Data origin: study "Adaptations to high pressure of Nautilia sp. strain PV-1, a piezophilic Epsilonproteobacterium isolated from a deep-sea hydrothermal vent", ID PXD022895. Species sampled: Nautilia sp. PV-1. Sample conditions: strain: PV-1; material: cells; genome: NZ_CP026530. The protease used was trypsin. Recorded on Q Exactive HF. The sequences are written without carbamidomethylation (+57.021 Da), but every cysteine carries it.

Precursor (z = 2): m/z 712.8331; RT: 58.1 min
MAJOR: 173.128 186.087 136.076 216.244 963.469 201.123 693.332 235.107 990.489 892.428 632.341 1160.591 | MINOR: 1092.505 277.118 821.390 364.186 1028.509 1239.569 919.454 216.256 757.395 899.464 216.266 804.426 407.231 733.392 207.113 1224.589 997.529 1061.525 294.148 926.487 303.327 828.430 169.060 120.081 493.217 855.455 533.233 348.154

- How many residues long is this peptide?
  13 residues in total.

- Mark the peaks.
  [(493.22, "y4"), (693.33, "y6 +SL"), (821.39, "y7 +Q"), (892.43, "y8 +A"), (963.47, "y9 +A"), (1092.51, "y10 +E"), (1239.57, "y11 +F"), (186.09, "b2 +GQ"), (533.23, "b5 +FEA"), (757.40, "y7-CH4SO"), (828.43, "y8-CH4SO"), (899.46, "y9-CH4SO"), (1028.51, "y10-CH4SO"), (169.06, "b2-NH3"), (348.15, "internal FEA"), (120.08, "imm F")]

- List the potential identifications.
  - GQFEAAQSLGM[+15.9949]NR	0.99
Further peaks fit a co-eluting peptide: TVYAADATGPAIM[+15.9949]K (2+), giving b2 201.12, y2 294.15, b3 364.19, y3 407.23, y6 632.34, y7 733.39, y8 804.43, y9 919.45, y10 990.49, y11 1061.53, y12 1224.59